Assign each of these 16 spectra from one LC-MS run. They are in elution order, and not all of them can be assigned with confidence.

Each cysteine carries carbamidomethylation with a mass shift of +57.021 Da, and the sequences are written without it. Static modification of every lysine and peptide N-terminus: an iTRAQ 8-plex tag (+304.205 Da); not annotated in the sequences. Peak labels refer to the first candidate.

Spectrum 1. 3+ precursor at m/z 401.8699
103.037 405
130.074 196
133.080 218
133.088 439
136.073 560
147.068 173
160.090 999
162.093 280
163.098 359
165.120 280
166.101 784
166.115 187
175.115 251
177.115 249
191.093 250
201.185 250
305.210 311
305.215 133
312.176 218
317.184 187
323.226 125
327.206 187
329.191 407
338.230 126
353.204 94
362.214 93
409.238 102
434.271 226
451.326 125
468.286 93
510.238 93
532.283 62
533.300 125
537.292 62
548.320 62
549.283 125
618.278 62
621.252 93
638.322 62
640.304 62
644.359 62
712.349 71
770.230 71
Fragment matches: none made
Proposed sequence: none found

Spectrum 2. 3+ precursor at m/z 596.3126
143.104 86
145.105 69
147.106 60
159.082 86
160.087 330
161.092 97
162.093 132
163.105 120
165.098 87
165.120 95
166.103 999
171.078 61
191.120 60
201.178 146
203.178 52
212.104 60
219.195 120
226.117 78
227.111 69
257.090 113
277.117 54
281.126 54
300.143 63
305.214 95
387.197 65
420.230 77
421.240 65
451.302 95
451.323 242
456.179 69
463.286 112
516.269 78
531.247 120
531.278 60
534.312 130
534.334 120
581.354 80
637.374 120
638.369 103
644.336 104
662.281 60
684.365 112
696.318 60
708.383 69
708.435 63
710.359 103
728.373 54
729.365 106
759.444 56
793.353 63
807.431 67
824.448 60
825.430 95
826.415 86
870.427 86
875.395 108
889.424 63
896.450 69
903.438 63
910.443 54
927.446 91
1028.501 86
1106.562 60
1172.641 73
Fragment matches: none made
Proposed sequence: unassigned

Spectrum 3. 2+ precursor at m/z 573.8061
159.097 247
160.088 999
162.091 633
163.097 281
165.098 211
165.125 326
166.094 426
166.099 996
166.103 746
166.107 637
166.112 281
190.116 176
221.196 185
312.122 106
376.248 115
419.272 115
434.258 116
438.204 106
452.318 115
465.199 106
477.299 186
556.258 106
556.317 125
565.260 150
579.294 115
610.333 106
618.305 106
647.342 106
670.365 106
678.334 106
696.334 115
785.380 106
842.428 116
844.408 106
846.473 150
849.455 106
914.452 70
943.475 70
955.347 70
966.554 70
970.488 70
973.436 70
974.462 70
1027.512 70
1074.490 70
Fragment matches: none made
Proposed sequence: unknown

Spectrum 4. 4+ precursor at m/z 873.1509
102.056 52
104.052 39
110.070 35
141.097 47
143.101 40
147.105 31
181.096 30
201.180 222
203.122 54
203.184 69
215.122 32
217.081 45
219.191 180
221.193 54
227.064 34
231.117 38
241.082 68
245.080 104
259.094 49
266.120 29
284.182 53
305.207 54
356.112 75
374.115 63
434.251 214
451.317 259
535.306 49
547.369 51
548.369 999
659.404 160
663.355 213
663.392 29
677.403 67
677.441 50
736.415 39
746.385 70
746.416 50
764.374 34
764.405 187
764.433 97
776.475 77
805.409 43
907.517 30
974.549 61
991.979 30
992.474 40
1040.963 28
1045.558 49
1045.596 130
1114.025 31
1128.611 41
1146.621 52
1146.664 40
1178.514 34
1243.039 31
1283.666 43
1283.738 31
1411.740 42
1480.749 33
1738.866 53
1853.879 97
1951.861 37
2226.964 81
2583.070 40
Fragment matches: none made
Proposed sequence: not identified

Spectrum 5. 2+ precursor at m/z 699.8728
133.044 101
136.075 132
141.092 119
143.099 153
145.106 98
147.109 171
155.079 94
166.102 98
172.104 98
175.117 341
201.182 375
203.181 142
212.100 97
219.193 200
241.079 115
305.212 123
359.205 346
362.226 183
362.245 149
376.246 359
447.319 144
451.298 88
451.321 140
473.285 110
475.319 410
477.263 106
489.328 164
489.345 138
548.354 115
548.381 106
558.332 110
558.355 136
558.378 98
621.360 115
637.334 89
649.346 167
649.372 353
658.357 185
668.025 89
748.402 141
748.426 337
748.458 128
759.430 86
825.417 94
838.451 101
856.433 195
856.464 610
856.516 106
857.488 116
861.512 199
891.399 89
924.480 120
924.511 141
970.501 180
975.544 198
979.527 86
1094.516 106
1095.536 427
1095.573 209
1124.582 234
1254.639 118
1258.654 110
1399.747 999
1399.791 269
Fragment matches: none made
Proposed sequence: none found

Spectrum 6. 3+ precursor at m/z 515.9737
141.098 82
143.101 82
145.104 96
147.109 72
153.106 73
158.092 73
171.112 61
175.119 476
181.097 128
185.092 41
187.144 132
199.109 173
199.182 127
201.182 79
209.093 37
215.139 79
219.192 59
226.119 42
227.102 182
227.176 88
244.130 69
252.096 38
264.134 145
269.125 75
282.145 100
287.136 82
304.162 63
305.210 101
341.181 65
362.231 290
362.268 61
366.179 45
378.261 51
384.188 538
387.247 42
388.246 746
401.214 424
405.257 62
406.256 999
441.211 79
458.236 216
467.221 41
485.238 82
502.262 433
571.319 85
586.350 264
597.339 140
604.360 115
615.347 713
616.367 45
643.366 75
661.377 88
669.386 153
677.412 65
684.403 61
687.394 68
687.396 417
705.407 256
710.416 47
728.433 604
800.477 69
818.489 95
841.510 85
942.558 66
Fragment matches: none made
Proposed sequence: not identified

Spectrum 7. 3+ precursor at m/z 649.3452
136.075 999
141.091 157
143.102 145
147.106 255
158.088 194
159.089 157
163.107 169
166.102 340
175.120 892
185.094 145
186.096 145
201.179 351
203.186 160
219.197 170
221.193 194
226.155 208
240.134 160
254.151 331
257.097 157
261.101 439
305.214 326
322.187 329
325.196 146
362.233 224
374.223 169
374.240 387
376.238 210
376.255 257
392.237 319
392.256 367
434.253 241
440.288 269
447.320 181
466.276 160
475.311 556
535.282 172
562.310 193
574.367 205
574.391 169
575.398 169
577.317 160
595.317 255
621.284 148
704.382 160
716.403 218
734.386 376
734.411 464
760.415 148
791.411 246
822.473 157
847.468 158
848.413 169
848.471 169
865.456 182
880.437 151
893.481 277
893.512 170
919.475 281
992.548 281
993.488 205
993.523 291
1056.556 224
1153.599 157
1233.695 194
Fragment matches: none made
Proposed sequence: not identified

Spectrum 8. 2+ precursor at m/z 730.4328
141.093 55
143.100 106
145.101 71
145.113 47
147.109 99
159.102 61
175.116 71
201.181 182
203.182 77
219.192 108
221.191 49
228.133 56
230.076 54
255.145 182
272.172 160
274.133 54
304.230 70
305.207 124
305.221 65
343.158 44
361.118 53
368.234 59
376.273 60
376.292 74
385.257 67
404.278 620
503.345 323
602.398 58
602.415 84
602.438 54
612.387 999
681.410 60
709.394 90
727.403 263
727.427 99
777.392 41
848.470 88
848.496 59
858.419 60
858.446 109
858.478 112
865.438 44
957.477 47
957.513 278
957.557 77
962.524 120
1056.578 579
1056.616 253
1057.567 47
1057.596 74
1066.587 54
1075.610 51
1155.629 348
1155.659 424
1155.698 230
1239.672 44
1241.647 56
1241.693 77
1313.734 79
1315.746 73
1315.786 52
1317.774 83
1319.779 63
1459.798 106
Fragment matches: none made
Proposed sequence: no reliable match

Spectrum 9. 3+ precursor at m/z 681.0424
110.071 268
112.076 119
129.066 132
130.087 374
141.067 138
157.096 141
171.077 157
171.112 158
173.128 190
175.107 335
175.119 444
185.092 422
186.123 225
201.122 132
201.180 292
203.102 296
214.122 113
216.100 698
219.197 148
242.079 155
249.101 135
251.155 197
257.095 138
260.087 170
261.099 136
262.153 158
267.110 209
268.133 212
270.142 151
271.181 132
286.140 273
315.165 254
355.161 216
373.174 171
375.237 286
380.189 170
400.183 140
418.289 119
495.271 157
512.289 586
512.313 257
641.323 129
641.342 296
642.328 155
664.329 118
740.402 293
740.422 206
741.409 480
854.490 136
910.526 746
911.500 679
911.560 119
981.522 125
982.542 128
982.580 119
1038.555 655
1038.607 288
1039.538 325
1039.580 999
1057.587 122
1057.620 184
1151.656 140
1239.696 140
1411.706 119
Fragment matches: none made
Proposed sequence: unassigned

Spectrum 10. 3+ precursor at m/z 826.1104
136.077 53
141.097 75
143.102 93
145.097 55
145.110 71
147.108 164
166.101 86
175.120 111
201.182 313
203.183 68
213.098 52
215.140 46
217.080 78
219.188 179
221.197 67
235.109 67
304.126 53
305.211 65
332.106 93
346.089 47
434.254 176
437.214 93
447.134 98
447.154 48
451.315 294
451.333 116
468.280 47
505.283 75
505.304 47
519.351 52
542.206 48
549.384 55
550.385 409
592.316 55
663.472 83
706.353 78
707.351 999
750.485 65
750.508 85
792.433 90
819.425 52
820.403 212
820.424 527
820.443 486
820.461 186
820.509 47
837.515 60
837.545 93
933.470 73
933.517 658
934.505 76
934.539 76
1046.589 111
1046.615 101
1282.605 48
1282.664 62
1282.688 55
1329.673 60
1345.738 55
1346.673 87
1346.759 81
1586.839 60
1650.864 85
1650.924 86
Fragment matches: none made
Proposed sequence: unknown

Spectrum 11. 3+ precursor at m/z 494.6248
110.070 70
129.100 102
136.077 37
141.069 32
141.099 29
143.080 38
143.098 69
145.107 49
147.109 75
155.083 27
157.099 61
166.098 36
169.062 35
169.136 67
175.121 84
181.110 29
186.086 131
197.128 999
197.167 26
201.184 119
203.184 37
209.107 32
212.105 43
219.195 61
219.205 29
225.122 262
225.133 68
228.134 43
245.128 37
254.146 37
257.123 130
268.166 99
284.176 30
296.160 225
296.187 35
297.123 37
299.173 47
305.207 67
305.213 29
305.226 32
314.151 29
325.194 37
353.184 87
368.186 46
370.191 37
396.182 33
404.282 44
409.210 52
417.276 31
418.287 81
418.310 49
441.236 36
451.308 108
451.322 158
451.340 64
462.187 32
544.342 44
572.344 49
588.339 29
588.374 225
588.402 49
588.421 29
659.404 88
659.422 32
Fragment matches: none made
Proposed sequence: unassigned

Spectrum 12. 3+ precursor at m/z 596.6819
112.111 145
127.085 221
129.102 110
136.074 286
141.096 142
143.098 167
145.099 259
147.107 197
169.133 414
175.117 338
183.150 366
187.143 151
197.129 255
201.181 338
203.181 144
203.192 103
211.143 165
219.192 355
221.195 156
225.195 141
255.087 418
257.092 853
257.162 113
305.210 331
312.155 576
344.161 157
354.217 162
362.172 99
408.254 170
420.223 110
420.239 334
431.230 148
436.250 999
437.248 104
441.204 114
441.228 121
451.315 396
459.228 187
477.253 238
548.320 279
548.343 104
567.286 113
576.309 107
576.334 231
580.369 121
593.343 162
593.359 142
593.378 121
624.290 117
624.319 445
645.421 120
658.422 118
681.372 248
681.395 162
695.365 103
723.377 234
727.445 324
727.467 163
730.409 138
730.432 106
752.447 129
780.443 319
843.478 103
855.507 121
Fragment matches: none made
Proposed sequence: unassigned

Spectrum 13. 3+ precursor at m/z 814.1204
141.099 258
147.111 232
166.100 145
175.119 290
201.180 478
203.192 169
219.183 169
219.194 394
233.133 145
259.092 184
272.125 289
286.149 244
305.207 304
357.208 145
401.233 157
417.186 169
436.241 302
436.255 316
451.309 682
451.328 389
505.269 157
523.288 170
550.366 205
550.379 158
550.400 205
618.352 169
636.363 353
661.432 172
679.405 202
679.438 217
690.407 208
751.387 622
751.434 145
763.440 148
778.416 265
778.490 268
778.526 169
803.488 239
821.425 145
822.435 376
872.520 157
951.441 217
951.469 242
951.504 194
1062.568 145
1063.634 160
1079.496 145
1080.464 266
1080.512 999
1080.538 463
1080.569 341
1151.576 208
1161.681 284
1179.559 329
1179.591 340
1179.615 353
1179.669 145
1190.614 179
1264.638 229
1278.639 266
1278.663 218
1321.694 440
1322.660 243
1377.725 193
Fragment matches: none made
Proposed sequence: not identified

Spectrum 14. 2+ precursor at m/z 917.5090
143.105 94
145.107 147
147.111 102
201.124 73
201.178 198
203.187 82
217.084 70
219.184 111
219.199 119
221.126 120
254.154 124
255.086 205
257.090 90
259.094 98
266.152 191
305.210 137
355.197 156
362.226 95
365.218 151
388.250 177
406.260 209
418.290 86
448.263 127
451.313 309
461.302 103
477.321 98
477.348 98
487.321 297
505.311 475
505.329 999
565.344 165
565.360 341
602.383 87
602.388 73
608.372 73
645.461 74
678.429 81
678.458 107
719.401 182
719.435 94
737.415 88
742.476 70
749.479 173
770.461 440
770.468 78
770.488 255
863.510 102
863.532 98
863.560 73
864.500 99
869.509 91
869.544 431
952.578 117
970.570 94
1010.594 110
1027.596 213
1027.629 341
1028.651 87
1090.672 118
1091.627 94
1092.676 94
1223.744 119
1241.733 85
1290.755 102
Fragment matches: none made
Proposed sequence: unassigned

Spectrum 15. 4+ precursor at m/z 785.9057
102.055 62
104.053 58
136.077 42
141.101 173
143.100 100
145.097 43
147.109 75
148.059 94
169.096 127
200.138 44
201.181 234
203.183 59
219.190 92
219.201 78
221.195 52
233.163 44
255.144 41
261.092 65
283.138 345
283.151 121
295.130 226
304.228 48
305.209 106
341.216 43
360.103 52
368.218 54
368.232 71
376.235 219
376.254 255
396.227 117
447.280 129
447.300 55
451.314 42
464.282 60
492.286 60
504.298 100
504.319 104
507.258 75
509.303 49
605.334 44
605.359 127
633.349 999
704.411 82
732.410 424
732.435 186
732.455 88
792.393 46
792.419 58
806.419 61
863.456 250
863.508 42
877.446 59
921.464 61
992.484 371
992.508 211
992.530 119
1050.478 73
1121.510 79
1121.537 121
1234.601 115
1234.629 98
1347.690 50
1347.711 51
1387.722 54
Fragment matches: none made
Proposed sequence: none found

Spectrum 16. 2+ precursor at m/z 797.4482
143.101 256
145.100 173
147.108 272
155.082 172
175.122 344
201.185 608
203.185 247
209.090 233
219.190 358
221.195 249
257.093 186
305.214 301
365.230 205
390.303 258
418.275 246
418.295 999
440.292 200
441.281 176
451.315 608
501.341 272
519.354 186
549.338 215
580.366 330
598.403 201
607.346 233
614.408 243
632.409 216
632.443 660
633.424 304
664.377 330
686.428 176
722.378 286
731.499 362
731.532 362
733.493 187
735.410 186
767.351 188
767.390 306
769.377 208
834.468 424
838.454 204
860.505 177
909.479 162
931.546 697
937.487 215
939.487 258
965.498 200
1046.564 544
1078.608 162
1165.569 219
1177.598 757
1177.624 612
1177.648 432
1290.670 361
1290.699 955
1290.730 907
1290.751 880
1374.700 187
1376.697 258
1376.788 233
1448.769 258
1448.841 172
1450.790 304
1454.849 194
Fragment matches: none made
Proposed sequence: unassigned

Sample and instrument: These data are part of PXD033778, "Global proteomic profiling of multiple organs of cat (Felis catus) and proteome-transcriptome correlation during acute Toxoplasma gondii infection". Sample organism: Felis catus. Conditions of this sample: time: 7 days post-infection. Proteins were cut into peptides with trypsin. Mass spectrometer: TripleTOF 5600.